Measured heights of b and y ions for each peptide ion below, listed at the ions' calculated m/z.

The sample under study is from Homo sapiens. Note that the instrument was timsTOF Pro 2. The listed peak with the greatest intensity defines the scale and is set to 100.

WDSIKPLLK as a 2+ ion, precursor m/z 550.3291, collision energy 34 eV
260.197 53 y2
302.114 66 b2
373.281 41 y3
389.146 63 b3
470.334 56 y4
598.429 52 y5
711.513 19 y6
727.377 37 b6
798.545 89 y7
840.461 45 b7
913.572 100 y8
953.545 18 b8

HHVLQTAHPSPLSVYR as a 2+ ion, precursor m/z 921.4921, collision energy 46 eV
275.125 100 b2
374.194 81 b3
437.251 35 y3
524.283 43 y4
615.336 16 b5
716.384 53 b6
734.420 50 y6
787.421 52 b7
918.504 56 y8
924.480 53 b8
1055.563 49 y9
1227.648 84 y11
1355.707 35 y12

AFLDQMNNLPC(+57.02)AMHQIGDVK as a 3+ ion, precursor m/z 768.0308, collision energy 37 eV
332.197 41 b3
418.230 42 y4
447.224 87 b4
464.239 48 y8++
531.314 18 y5
575.282 63 b5
628.300 55 y11++
659.372 52 y6
684.842 100 y12++
741.863 40 y13++
796.431 46 y7
798.885 90 y14++
820.366 61 b7
822.360 48 b14++
864.405 48 y15++
886.389 33 b15++
927.472 32 y8
928.434 80 y16++
934.409 43 b8
985.948 22 y17++
998.509 36 y9
1042.490 37 y18++
1047.493 52 b9
1144.546 41 b10
1158.539 18 y10
1255.592 28 y11

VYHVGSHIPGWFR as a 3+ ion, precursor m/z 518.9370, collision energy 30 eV
331.674 60 y5++
388.216 65 y6++
390.693 67 b7++
400.198 47 b3
499.266 59 b4
508.267 25 y3
528.772 62 y9++
565.288 38 y4
643.320 54 b6
662.341 100 y5
775.425 35 y6
780.379 27 b7
1056.537 23 y9

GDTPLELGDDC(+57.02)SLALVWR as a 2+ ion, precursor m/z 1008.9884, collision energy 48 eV
361.198 100 y2
460.267 34 y3
573.351 44 y4
613.283 58 b6
644.388 61 y5
726.367 77 b7
757.472 41 y6
844.504 47 y7
898.415 34 b9
1004.535 12 y8
1013.442 46 b10
1119.562 31 y9
1173.473 38 b11
1234.589 55 y10
1291.610 35 y11
1404.694 26 y12
1656.779 35 b16